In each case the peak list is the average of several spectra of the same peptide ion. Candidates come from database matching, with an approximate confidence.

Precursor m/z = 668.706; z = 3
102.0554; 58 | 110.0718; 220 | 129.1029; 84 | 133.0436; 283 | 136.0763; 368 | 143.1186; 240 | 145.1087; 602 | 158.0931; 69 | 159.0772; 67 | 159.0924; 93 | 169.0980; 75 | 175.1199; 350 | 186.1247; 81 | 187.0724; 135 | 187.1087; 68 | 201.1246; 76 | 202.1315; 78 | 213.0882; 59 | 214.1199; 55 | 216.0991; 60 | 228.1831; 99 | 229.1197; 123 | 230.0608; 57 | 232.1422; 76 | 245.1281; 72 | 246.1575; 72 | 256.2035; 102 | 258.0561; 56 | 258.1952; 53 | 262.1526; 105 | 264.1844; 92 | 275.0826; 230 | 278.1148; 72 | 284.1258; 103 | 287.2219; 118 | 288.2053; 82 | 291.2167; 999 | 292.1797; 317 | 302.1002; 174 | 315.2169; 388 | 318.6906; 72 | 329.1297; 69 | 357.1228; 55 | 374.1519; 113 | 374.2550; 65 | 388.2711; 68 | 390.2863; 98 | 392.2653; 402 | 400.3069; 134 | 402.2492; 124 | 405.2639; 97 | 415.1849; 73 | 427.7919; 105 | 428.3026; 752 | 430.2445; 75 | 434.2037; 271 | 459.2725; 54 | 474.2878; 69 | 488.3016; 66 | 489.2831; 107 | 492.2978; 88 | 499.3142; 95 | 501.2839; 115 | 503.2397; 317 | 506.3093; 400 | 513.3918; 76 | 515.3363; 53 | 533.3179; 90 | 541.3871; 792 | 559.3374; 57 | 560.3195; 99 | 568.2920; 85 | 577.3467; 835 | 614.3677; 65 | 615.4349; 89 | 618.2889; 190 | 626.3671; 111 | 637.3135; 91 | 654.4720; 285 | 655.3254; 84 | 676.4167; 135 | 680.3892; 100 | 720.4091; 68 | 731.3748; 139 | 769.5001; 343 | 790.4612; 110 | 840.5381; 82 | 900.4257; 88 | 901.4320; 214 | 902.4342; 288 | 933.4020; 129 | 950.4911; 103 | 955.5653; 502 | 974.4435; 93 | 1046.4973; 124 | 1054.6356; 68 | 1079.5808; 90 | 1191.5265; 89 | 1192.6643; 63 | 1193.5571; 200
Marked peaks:
| m/z | ion |
|---|---|
| 291.2167 | y(1) +K[iTRAQ4plex] |
| 392.2653 | y(2) +T |
| 506.3093 | y(3) +N |
| 577.3467 | y(4) +A |
| 676.4167 | y(5) +V |
| 790.4612 | y(6) +N |
| 950.4911 | y(7) +C[Carbamidomethyl] |
| 202.1315 | b(1) +[iTRAQ4plex]-G |
| 315.2169 | b(2) +I |
| 428.3026 | b(3) +I |
| 541.3871 | b(4) +L |
| 654.4720 | b(5) +L |
| 769.5001 | b(6) +D |
| 840.5381 | b(7) +A |
| 955.5653 | b(8) +D |
| 1054.6356 | b(9) +V |
| 374.2550 | y(2)-H2O |
| 488.3016 | y(3)-H2O |
| 489.2831 | y(3)-NH3 |
| 559.3374 | y(4)-H2O |
| 560.3195 | y(4)-NH3 |
| 287.2219 | a(2) |
| 400.3069 | a(3) |
| 513.3918 | a(4) |
| 159.0772 | internal DA-CO |
| 186.1247 | internal NV-CO |
| 187.0724 | internal DA |
| 201.1246 | internal LD-CO |
| 214.1199 | internal NV |
| 216.0991 | internal NT |
| 229.1197 | internal LD |
| 275.0826 | internal C[Carbamidomethyl]N |
| 302.1002 | internal DAD |
| 374.1519 | internal VC[Carbamidomethyl]N |
| 415.1849 | internal LDAD |
| 133.0436 | immonium C(cam) |
| 145.1087 | whole tag |
Match: [iTRAQ4plex]-GIILLDADVC[Carbamidomethyl]NVANTK[iTRAQ4plex] (prob. 0.99)
Formula: C81[13C]6H150N22[15N]2O27S; Theoretical neutral mass: 2003.0965 Da

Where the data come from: The sample was sourced from Plasmodium falciparum. Dissociation method: HCD.